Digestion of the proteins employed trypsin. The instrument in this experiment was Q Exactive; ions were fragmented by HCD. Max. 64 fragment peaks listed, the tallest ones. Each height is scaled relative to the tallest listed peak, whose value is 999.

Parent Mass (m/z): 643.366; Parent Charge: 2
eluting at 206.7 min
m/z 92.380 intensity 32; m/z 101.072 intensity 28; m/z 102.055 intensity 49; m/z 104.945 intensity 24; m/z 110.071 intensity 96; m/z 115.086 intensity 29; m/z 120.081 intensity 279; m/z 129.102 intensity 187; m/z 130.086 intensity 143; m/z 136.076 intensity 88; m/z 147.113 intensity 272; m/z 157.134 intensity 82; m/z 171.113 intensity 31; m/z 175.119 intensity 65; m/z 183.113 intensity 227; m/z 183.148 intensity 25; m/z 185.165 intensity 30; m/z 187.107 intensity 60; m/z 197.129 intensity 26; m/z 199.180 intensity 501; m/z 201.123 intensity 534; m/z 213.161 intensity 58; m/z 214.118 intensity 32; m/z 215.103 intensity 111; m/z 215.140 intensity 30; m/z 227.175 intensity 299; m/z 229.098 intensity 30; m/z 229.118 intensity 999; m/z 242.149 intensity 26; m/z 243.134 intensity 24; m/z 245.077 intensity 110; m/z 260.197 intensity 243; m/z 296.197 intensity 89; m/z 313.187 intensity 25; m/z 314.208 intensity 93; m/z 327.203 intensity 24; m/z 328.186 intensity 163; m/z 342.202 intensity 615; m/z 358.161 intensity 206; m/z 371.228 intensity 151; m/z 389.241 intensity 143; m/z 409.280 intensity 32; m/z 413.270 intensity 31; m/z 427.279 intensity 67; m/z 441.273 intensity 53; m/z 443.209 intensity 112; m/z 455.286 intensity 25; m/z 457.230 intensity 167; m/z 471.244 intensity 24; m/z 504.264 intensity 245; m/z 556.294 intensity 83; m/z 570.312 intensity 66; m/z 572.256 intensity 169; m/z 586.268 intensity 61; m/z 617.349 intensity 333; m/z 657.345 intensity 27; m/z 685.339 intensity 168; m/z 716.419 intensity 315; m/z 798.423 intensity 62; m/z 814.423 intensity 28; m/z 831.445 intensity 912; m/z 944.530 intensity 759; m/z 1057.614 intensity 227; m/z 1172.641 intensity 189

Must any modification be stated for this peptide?
The answer is no.

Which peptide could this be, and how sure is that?
LDILDVLDEIK
Reliability: very strong

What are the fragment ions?
147.113: y1+
260.197: y2+
389.241: y3+
504.264: y4+
617.349: y5+
716.419: y6+
831.445: y7+
944.530: y8+
1057.614: y9+
1172.641: y10+
229.118: b2+
342.202: b3+
455.286: b4+
570.312: b5+
129.102: y1-H2O+
130.086: y1-NH3+
371.228: y3-H2O+
814.423: y7-NH3+
201.123: a2+
314.208: a3+
185.165: internal-VL-CO
187.107: internal-DV-CO
199.180: internal-IL-CO
213.161: internal-VL
215.103: internal-DV
215.140: internal-EI-CO
227.175: internal-IL
243.134: internal-EI
245.077: internal-DE
328.186: internal-LDV
358.161: internal-LDE
441.273: internal-ILDV
457.230: internal-DILD
471.244: internal-LDEI
102.055: E immonium

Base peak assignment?
The signal at m/z 229.118 is annotated b2+: the first 2 residues (LD), charge 1+.

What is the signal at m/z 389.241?
m/z 389.241 is due to y3+, that is, the last 3 residues (EIK), charge 1+.

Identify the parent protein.
Adenylosuccinate synthetase (ADSS1, H0ZRP1), residues 361 to 371.